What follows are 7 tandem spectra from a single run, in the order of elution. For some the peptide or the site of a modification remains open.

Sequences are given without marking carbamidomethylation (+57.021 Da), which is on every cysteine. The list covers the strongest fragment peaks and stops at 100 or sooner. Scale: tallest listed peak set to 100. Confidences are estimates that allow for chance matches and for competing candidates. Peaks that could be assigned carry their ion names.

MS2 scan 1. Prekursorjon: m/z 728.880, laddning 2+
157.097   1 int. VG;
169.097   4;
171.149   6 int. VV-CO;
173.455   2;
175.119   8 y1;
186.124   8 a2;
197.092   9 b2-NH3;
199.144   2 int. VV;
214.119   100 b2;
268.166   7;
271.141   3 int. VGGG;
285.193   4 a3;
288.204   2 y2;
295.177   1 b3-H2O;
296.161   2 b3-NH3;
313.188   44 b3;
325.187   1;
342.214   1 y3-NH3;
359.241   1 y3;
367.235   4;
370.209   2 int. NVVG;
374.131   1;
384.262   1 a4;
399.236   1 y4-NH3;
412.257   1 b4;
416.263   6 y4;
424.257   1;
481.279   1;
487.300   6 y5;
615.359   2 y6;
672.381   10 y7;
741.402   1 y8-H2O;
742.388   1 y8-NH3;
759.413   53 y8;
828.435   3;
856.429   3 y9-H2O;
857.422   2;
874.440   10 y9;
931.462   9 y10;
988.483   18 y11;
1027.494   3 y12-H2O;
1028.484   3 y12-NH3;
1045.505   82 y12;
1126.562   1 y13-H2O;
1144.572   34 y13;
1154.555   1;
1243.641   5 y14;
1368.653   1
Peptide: VNVVGGGN(+0.98)SGQAGAIR [very strong, 99%]
Chemical formula: C59H101N21O22; Calculated mass: 1455.7430 Da; Neutral mass: 1455.745 Da

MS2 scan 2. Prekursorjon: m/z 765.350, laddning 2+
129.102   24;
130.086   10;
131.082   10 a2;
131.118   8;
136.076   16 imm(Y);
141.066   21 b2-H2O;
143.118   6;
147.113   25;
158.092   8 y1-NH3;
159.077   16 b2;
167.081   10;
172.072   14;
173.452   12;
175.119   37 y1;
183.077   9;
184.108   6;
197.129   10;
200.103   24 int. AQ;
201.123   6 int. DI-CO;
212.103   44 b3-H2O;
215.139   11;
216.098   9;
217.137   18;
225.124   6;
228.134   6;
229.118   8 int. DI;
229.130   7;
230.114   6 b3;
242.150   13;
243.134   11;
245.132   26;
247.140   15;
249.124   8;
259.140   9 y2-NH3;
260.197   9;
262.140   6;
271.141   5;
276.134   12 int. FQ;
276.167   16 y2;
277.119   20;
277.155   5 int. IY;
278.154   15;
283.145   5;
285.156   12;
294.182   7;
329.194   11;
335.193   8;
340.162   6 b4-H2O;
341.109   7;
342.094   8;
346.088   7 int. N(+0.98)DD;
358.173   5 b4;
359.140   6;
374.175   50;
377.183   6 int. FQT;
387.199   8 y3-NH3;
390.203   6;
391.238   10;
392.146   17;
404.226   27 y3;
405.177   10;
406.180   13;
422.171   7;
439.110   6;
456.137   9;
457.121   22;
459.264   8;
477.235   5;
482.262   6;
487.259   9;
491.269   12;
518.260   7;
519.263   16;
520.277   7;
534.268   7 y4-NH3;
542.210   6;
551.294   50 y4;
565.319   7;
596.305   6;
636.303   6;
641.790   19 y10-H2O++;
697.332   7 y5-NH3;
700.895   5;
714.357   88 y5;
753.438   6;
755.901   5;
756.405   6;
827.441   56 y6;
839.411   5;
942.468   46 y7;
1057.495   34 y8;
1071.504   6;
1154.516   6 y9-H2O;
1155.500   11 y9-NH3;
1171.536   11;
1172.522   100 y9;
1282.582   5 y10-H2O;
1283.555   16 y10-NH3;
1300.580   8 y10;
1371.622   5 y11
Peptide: GTAQN(+0.98)DDIYFQTR [very strong, 99%]
Chemical formula: C65H96N18O25; Calculated mass: 1528.6794 Da; Neutral mass: 1528.685 Da

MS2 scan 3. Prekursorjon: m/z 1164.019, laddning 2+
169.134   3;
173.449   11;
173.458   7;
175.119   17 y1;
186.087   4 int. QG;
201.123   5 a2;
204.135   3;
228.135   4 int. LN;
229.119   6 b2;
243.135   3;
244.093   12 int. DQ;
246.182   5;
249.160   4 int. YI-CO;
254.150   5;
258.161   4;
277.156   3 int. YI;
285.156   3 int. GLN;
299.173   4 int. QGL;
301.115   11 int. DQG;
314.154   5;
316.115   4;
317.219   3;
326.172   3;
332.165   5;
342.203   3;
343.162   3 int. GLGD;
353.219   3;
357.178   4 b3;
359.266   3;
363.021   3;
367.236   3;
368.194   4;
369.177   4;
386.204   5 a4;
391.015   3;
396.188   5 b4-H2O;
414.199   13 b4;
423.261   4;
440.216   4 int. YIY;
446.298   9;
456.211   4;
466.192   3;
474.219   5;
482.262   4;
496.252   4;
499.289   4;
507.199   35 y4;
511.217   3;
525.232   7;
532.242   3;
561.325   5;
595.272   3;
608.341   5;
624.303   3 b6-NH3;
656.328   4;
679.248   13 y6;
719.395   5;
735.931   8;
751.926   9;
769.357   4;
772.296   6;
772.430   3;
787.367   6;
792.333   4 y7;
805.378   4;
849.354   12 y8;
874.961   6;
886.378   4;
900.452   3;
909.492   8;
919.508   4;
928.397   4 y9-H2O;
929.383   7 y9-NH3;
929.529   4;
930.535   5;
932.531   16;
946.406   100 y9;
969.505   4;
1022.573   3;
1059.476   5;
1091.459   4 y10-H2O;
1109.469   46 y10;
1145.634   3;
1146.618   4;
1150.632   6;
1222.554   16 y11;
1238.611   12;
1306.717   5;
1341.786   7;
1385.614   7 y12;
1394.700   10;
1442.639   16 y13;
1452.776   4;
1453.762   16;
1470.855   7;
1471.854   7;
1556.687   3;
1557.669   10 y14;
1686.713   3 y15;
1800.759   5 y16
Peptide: IDQGLNEN(+0.98)GYIYPGLGDCGDR [very strong, 98%]
Chemical formula: C98H147N27O37S; Calculated mass: 2326.0172 Da; Neutral mass: 2326.023 Da

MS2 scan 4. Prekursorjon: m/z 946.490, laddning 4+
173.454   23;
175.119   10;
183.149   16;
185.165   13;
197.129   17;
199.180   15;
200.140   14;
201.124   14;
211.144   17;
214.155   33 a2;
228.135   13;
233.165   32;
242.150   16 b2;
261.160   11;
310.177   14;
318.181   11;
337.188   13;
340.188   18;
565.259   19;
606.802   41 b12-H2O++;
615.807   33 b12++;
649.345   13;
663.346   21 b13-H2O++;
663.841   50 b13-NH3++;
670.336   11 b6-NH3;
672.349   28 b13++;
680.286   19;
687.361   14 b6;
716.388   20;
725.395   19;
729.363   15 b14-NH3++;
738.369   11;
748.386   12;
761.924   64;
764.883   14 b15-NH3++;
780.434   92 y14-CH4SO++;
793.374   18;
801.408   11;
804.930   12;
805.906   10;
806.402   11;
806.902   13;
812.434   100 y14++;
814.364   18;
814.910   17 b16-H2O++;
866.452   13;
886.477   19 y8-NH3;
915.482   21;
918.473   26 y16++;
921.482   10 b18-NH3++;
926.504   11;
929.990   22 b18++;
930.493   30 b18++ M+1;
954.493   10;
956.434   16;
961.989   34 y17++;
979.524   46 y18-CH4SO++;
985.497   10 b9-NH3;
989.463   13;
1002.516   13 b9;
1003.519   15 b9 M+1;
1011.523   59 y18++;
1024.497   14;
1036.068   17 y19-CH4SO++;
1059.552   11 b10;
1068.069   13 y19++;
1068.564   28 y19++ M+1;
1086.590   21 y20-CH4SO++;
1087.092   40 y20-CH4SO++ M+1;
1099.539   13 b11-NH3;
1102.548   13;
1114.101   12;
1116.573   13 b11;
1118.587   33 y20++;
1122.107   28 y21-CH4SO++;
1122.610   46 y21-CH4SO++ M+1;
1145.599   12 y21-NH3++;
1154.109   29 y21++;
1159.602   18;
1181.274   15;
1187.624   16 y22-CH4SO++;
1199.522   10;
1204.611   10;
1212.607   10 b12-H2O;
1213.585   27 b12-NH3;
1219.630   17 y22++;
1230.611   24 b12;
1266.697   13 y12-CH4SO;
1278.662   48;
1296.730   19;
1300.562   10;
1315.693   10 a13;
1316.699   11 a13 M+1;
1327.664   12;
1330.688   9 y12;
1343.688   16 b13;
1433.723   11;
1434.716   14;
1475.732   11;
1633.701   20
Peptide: QLGMTRPAFGGNLMATIVSPDHRPQMATVRPGVM(+15.99)K with an M+2 precursor [weak, 55%]; or QLGMTRPAFGGNLMATIVSPDHRPQM(+15.99)ATVRPGVMK with an M+2 precursor [very weak, 35%]
Too few site-determining ions to place the modification firmly.
Neutral mass: 3781.931 Da (M+2 peak)

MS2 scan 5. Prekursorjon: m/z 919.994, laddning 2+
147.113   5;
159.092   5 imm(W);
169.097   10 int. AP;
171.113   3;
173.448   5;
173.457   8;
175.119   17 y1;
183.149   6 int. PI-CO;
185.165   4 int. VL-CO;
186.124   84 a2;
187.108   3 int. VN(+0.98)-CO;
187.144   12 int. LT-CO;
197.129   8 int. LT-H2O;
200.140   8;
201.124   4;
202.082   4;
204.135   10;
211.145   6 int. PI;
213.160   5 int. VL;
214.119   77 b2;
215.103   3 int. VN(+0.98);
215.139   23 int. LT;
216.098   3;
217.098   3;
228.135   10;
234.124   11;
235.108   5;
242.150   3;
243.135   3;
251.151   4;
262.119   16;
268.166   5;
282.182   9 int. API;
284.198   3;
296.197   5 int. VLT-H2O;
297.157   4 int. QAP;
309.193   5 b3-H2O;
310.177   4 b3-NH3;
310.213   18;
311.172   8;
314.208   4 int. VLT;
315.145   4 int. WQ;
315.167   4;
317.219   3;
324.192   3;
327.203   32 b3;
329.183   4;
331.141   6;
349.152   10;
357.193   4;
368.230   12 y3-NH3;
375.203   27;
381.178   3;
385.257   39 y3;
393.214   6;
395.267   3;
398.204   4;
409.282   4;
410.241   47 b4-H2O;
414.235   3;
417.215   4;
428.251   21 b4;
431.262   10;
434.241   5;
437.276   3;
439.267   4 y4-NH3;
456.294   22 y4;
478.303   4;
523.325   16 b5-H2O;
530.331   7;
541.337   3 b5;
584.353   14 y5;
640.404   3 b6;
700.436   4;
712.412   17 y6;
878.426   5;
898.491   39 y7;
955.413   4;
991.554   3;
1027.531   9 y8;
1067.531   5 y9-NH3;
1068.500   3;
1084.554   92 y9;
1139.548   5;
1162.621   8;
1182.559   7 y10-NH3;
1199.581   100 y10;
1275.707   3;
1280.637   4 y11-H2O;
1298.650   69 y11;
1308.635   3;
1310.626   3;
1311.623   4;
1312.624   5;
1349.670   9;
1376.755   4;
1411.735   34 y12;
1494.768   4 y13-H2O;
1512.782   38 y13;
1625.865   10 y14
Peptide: NVLTLVN(+0.98)GEWQQAPIR [very strong, 99%]
Chemical formula: C82H131N23O25; Calculated mass: 1837.9686 Da; Neutral mass: 1837.973 Da

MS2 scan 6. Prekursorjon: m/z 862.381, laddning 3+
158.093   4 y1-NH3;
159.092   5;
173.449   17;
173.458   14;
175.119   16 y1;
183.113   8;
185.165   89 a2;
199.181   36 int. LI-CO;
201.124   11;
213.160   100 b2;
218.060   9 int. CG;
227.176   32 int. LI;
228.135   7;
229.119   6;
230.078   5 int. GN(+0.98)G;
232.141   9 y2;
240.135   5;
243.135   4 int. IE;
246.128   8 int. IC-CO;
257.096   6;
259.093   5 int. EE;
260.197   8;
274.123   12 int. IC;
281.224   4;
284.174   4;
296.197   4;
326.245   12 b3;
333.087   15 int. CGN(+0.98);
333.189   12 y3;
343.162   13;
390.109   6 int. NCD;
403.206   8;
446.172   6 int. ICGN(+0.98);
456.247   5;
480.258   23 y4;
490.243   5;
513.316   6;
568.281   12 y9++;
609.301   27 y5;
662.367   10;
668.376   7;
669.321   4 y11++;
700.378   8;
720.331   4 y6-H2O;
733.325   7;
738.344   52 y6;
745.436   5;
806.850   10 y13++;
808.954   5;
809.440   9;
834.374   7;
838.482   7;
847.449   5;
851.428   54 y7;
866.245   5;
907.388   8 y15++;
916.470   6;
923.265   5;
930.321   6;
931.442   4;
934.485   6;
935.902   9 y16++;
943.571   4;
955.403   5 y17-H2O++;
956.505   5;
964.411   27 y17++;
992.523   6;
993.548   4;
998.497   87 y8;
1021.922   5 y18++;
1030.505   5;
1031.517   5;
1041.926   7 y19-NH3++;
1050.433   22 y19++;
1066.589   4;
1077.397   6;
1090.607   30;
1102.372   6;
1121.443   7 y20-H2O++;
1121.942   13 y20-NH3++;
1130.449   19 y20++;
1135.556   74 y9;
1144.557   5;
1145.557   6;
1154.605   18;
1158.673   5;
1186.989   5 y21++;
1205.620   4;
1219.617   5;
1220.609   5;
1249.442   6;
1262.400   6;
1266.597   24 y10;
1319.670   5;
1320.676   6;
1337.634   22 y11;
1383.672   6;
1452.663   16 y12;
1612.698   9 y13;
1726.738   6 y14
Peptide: VLICGN(+0.98)GGSNCDAMHFIEEFTGR [very strong, 99%]
Chemical formula: C108H165N31O37S3; Calculated mass: 2584.1145 Da; Neutral mass: 2584.121 Da

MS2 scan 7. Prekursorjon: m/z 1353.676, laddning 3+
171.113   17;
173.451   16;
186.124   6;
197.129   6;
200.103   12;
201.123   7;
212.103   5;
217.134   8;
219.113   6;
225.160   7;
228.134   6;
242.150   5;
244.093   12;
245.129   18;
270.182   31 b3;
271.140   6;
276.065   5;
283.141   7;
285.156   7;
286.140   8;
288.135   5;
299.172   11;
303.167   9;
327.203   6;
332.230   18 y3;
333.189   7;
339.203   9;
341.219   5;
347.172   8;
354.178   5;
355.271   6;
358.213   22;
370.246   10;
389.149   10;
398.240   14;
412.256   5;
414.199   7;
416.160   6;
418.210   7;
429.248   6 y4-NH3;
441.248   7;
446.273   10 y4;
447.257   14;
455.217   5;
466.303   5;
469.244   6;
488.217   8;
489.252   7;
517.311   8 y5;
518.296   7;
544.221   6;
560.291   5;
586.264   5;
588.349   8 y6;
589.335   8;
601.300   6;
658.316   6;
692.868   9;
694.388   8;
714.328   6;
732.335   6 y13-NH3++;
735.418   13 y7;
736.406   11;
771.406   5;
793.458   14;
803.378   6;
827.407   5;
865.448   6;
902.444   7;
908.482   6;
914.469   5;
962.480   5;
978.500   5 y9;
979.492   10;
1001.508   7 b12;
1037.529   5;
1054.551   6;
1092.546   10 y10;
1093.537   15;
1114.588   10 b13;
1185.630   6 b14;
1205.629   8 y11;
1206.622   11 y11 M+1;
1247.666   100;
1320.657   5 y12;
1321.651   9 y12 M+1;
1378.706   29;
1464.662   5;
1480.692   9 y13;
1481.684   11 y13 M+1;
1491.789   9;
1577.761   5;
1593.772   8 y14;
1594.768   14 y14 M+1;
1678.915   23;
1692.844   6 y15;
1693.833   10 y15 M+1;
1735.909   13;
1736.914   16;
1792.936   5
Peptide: VGIIGAGTM(+15.99)GAGIAQAFAQTEGFTVVLCDINNEFAANGKK with an M+2 precursor [moderate, 70%]; or VGIIGAGTM(+15.99)GAGIAQAFAQ(+0.98)TEGFTVVLCDINNEFAANGKK with an M+1 precursor [very weak, 10%]
The 1 Da shift has two readings: isotope or deamidation.
Neutral mass: 4058.006 Da (M+2 peak)

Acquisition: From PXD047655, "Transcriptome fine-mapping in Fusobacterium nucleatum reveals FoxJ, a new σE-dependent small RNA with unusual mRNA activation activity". Sample species: Fusobacterium nucleatum subsp. nucleatum ATCC 23726. The proteins were cleaved with trypsin. Data were collected with HCD fragmentation on Orbitrap Fusion.